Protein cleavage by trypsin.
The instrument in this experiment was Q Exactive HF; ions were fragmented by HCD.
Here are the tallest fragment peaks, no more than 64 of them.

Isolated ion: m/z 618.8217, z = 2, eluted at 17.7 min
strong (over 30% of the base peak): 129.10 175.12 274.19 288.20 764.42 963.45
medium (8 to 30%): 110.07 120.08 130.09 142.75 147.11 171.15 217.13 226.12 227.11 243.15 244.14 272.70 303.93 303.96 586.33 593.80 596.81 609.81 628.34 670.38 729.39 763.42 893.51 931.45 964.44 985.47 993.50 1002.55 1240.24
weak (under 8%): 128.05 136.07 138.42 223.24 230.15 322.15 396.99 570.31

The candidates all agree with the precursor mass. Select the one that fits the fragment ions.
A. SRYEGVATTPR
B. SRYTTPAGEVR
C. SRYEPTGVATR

B; SRYTTPAGEVR. b and y ions that find a matching peak: 3 for A, 7 for B and 3 for C.

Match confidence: 99%
Ion assignments:
175.12,y1
274.19,y2
628.34,y6
729.39,y7
993.50,y9
244.14,b2
963.45,b9
227.11,b2-NH3
609.81,precursor-H2O(2+)
226.12,int PAG
136.07,immonium Y